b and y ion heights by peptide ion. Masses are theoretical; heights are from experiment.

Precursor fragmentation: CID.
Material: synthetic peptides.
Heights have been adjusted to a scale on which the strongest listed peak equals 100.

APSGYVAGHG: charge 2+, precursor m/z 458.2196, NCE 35
169.097 = 10 [b2+]
213.098 = 2 [y2+]
256.129 = 4 [b3+]
270.120 = 6 [y3+]
302.148 = 2 [y6++]
313.151 = 3 [b4+]
341.157 = 15 [y4+]
374.175 = 5 [y8++]
420.704 = 18 [b9++]
422.701 = 100 [y9++]
440.225 = 32 [y5+]
476.214 = 6 [b5+]
575.282 = 6 [b6+]
603.289 = 10 [y6+]
646.320 = 2 [b7+]
660.310 = 14 [y7+]
703.341 = 2 [b8+]
747.342 = 39 [y8+]
844.395 = 2 [y9+]

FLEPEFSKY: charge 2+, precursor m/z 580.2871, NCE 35
182.081 = 7 [y1+]
261.160 = 43 [b2+]
310.176 = 7 [y2+]
390.202 = 39 [b3+]
397.208 = 9 [y3+]
450.211 = 4 [y7++]
489.750 = 17 [b8++]
544.277 = 6 [y4+]
616.298 = 5 [b5+]
673.319 = 2 [y5+]
763.366 = 5 [b6+]
770.372 = 100 [y6+]
850.398 = 9 [b7+]
899.415 = 54 [y7+]
978.493 = 16 [b8+]
1012.499 = 2 [y8+]

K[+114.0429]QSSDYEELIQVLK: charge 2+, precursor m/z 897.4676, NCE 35
260.197 = 4 [y2+]
359.265 = 8 [y3+]
371.204 = 18 [b2+]
421.771 = 1 [y7++]
458.236 = 9 [b3+]
487.324 = 21 [y4+]
541.225 = 1 [b8++]
545.268 = 4 [b4+]
567.824 = 1 [y9++]
597.767 = 5 [b9++]
600.408 = 16 [y5+]
625.337 = 2 [y10++]
654.309 = 5 [b10++]
660.295 = 14 [b5+]
712.369 = 2 [y12++]
713.492 = 15 [y6+]
718.339 = 3 [b11++]
767.873 = 13 [b12++]
776.399 = 5 [y13++]
823.358 = 13 [b6+]
824.415 = 7 [b13++]
842.535 = 18 [y7+]
952.401 = 11 [b7+]
971.577 = 17 [y8+]
1081.443 = 10 [b8+]
1134.641 = 32 [y9+]
1194.527 = 14 [b9+]
1249.667 = 19 [y10+]
1307.611 = 28 [b10+]
1336.699 = 27 [y11+]
1423.731 = 100 [y12+]
1435.670 = 10 [b11+]
1534.738 = 15 [b12+]
1551.790 = 4 [y13+]
1647.822 = 5 [b13+]

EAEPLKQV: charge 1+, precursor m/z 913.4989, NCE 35
374.240 = 16 [y3+]
487.324 = 2 [y4+]
540.266 = 16 [b5+]
584.377 = 100 [y5+]
668.361 = 12 [b6+]
713.419 = 8 [y6+]
784.456 = 9 [y7+]
796.420 = 43 [b7+]

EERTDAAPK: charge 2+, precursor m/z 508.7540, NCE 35
147.113 = 3 [y1+]
244.166 = 57 [y2+]
251.137 = 1 [y5++]
315.203 = 6 [y3+]
316.138 = 3 [b5++]
351.656 = 6 [b6++]
379.711 = 10 [y7++]
386.240 = 72 [y4+]
387.175 = 12 [b7++]
415.194 = 3 [b3+]
435.701 = 7 [b8++]
444.233 = 60 [y8++]
602.314 = 13 [y6+]
631.268 = 70 [b5+]
702.305 = 7 [b6+]
773.342 = 100 [b7+]

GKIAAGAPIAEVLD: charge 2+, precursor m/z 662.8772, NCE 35
247.129 = 19 [y2+]
299.208 = 5 [b3+]
346.197 = 6 [y3+]
370.245 = 13 [b4+]
425.761 = 1 [b10++]
441.282 = 19 [b5+]
475.240 = 5 [y4+]
490.282 = 6 [b11++]
498.303 = 14 [b6+]
539.816 = 62 [b12++]
546.277 = 8 [y5+]
569.341 = 79 [b7+]
596.358 = 100 [b13++]
634.366 = 5 [y13++]
756.414 = 75 [y7+]
779.477 = 20 [b9+]
827.451 = 6 [y8+]
850.515 = 14 [b10+]
884.472 = 16 [y9+]
955.509 = 20 [y10+]
979.557 = 33 [b11+]
1026.547 = 8 [y11+]
1078.625 = 75 [b12+]
1139.631 = 4 [y12+]
1191.710 = 1 [b13+]

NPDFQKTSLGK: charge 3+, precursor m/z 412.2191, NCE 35
147.113 = 6 [y1+]
159.113 = 1 [y3++]
204.134 = 21 [y2+]
253.153 = 4 [y5++]
317.218 = 46 [y3+]
365.680 = 43 [b6++]
381.229 = 7 [y7++]
404.250 = 79 [y4+]
454.764 = 6 [y8++]
459.719 = 16 [b8++]
505.298 = 100 [y5+]
512.277 = 15 [y9++]
516.261 = 7 [b9++]
544.772 = 12 [b10++]
560.803 = 96 [y10++]
602.257 = 3 [b5+]
633.393 = 3 [y6+]
730.352 = 4 [b6+]

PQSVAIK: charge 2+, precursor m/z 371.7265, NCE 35
147.113 = 25 [y1+]
226.119 = 40 [b2+]
260.197 = 23 [y2+]
313.151 = 7 [b3+]
323.200 = 1 [y6++]
331.234 = 6 [y3+]
412.219 = 4 [b4+]
430.302 = 5 [y4+]
483.256 = 23 [b5+]
517.334 = 100 [y5+]
596.340 = 16 [b6+]
645.393 = 36 [y6+]

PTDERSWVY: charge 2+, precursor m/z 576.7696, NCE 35
182.081 = 13 [y1+]
199.108 = 4 [b2+]
281.150 = 9 [y2+]
314.135 = 6 [b3+]
436.698 = 49 [b7++]
443.177 = 4 [b4+]
467.229 = 2 [y3+]
477.719 = 28 [y7++]
486.233 = 100 [b8++]
554.261 = 11 [y4+]
599.278 = 8 [b5+]
686.310 = 5 [b6+]
710.362 = 6 [y5+]
839.405 = 8 [y6+]
872.390 = 35 [b7+]
954.432 = 20 [y7+]
971.458 = 35 [b8+]
1055.479 = 9 [y8+]

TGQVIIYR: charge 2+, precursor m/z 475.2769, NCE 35
159.076 = 5 [b2+]
175.119 = 6 [y1+]
282.679 = 2 [y4++]
287.135 = 32 [b3+]
338.182 = 33 [y2+]
386.203 = 48 [b4+]
396.242 = 36 [y6++]
424.753 = 3 [y7++]
451.266 = 56 [y3+]
499.287 = 28 [b5+]
564.350 = 100 [y4+]
612.372 = 16 [b6+]
663.419 = 68 [y5+]
775.435 = 6 [b7+]
791.477 = 7 [y6+]
848.499 = 2 [y7+]

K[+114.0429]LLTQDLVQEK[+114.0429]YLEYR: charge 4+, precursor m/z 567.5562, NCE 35
290.658 = 6 [y4++]
338.182 = 9 [y2+]
349.713 = 5 [b5++]
356.229 = 4 [b2+]
372.190 = 6 [y5++]
407.227 = 9 [b6++]
414.875 = 3 [y8+++]
447.898 = 7 [y9+++]
463.769 = 14 [b7++]
467.225 = 25 [y3+]
469.313 = 7 [b3+]
485.593 = 9 [y10+++]
493.259 = 5 [y6++]
508.951 = 7 [b11+++]
513.303 = 13 [b8++]
523.935 = 5 [y11+++]
557.780 = 6 [y7++]
577.332 = 2 [b9++]
580.309 = 17 [y4+]
600.304 = 3 [y13+++]
601.000 = 17 [b13+++]
621.809 = 20 [y8++]
637.999 = 5 [y14+++]
641.854 = 6 [b10++]
644.014 = 5 [b14+++]
671.344 = 100 [y9++]
675.693 = 1 [y15+++]
698.420 = 5 [b5+]
727.886 = 17 [y10++]
743.372 = 9 [y5+]
762.923 = 17 [b11++]
813.446 = 8 [b6+]
844.454 = 15 [b12++]
849.428 = 1 [y12++]
899.952 = 1 [y13++]
900.996 = 3 [b13++]
926.531 = 5 [b7+]
1025.599 = 1 [b8+]

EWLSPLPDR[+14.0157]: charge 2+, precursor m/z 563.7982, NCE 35
189.135 = 2 [y1+]
306.179 = 5 [y5++]
316.129 = 7 [b2+]
349.695 = 5 [y6++]
401.214 = 33 [y3+]
406.237 = 2 [y7++]
429.213 = 9 [b3+]
499.277 = 6 [y8++]
514.298 = 2 [y4+]
516.245 = 11 [b4+]
611.351 = 100 [y5+]
698.383 = 41 [y6+]
726.382 = 2 [b6+]
811.467 = 16 [y7+]